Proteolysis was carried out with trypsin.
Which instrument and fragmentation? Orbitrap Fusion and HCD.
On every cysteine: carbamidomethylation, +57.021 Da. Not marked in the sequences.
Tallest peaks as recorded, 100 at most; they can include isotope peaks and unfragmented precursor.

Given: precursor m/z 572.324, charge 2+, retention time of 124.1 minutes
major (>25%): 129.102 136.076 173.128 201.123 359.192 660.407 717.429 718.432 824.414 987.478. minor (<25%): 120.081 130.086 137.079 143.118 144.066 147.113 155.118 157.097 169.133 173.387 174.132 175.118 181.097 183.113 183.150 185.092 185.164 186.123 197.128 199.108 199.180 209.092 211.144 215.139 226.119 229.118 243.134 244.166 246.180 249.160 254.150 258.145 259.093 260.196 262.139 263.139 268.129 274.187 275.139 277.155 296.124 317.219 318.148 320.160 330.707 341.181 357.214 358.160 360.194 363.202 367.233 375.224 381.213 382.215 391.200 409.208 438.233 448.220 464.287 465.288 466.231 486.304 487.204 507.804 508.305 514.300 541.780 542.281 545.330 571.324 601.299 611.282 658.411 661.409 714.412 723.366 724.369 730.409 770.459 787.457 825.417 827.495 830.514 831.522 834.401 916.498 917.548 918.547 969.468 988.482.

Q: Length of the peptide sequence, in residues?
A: Number of residues: 11.

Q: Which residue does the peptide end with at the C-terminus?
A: K, that is, lysine.

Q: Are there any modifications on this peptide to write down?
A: No, none to report.

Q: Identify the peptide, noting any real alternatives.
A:
* EPSLGPVFGIK - 0.99

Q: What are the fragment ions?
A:
120.081	immonium F
129.102	y1-H2O
130.086	y1-NH3
147.113	y1
199.108	a2
209.092	b2-H2O
254.150	internal-GPV
258.145	internal-SLG
260.196	y2
296.124	b3-H2O
317.219	y3
330.707	y6^2
367.233	internal-LGPV
409.208	b4-H2O
464.287	y4
465.288	y4 13C
466.231	b5-H2O
507.804	y10^2
508.305	y10^2 13C
514.300	internal-PVFGI
660.407	y6
661.409	y6 13C
717.429	y7
718.432	y7 13C
830.514	y8
831.522	y8 13C
917.548	y9
918.547	y9 13C